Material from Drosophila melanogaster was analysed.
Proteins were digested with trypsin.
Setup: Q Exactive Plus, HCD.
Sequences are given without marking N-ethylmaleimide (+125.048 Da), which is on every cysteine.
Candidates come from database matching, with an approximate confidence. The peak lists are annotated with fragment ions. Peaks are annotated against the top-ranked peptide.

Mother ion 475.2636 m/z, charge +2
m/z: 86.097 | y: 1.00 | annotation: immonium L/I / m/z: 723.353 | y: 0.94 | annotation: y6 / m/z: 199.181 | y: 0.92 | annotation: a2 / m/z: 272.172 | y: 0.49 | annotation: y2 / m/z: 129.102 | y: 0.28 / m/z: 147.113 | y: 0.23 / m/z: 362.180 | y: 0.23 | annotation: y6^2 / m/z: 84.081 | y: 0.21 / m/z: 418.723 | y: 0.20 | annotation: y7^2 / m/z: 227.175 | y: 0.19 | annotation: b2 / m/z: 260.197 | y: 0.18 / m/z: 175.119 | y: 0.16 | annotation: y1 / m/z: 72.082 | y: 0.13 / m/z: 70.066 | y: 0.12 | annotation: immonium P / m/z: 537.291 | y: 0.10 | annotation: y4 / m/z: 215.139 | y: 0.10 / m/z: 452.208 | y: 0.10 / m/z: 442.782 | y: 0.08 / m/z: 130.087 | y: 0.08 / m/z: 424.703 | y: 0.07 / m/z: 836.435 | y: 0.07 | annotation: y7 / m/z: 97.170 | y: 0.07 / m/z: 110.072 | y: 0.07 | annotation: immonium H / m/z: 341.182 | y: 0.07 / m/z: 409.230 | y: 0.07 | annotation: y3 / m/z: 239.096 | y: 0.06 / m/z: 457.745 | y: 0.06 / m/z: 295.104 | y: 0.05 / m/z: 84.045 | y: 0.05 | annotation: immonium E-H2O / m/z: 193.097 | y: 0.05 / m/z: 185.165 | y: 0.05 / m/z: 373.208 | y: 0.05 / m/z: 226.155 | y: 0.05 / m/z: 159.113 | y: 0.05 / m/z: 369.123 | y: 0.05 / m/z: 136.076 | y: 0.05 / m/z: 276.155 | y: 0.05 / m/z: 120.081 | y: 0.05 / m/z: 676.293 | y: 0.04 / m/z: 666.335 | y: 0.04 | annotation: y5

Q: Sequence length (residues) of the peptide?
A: Residues: 8.

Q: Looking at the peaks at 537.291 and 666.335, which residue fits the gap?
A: Spacing 129.044 -> glutamate (E), residue mass 129.043.

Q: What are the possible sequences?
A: LIGEQHPR
Confidence in the match: 99%
Could also be: none close

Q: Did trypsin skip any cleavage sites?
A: None were missed.

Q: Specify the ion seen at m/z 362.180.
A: Peak m/z 362.180 -> y6^2: the last 6 residues (GEQHPR), charge 2+.

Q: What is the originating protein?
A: Karst, isoform E (kst, A8JNJ6), residues 722 to 729.